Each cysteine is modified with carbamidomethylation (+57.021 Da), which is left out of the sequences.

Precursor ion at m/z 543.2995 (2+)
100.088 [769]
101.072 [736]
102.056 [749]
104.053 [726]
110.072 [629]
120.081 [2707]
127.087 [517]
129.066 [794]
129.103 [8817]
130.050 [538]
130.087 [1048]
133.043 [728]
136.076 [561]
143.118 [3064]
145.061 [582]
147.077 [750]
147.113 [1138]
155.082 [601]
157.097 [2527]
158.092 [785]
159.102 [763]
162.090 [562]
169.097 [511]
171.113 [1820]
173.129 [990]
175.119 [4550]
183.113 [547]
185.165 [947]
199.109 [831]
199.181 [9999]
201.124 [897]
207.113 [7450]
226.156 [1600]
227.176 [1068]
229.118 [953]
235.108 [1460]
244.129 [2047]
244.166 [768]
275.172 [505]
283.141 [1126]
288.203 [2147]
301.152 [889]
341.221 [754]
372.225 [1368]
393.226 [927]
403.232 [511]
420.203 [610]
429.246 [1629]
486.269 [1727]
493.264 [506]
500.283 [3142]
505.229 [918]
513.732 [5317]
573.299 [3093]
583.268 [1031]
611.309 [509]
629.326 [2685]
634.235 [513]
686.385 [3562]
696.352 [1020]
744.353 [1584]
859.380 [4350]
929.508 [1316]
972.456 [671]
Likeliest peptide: GVSGVLSGPGQK [99%]
PTMs: none
Molecular formula: C46H80N14O16
Calculated mass: 1084.5877 Da
Mass error: -3.0 ppm
Share of listed intensity explained: 29%
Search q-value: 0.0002
From protein: Complement C1q subcomponent subunit C (c1qc, A0ABM3CI90)
Neutral mass: 1084.584 Da
Order not fixed by the main ion series: G1-V2, P9-G10
Interpreted peaks:
100.088 [769] [?]
101.072 [736] [imm Q]
102.056 [749] [?]
104.053 [726] [?]
110.072 [629] [?]
120.081 [2707] [?]
127.087 [517] [?]
129.066 [794] [?]
129.103 [8817] [a2]
130.050 [538] [?]
130.087 [1048] [y1-NH3]
133.043 [728] [?]
136.076 [561] [?]
143.118 [3064] [?]
145.061 [582] [?]
147.077 [750] [?]
147.113 [1138] [y1]
155.082 [601] [?]
157.097 [2527] [b2]
158.092 [785] [?]
159.102 [763] [?]
162.090 [562] [?]
169.097 [511] [?]
171.113 [1820] [?]
173.129 [990] [?]
175.119 [4550] [?]
183.113 [547] [?]
185.165 [947] [?]
199.109 [831] [?]
199.181 [9999] [?]
201.124 [897] [?]
207.113 [7450] [?]
226.156 [1600] [?]
227.176 [1068] [?]
229.118 [953] [?]
235.108 [1460] [?]
244.129 [2047] [b3]
244.166 [768] [?]
275.172 [505] [y2]
283.141 [1126] [b4-H2O]
288.203 [2147] [?]
301.152 [889] [b4]
341.221 [754] [?]
372.225 [1368] [?]
393.226 [927] [y8²⁺]
403.232 [511] [?]
420.203 [610] [?]
429.246 [1629] [y4]
486.269 [1727] [y5]
493.264 [506] [?]
500.283 [3142] [?]
505.229 [918] [?]
513.732 [5317] [?]
573.299 [3093] [y6]
583.268 [1031] [?]
611.309 [509] [?]
629.326 [2685] [?]
634.235 [513] [?]
686.385 [3562] [y7]
696.352 [1020] [?]
744.353 [1584] [?]
859.380 [4350] [?]
929.508 [1316] [y10]
972.456 [671] [?]

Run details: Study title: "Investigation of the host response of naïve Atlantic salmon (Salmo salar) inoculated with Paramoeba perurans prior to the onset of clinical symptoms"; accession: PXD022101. In terms of species, the sample is from Salmo salar. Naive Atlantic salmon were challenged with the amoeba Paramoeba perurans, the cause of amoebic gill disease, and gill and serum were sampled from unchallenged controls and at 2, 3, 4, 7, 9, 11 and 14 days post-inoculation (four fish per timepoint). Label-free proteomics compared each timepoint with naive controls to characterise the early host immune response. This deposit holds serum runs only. Sample details: material: blood serum. Cleaved with trypsin. MS instrument: Q Exactive | fragmentation: HCD.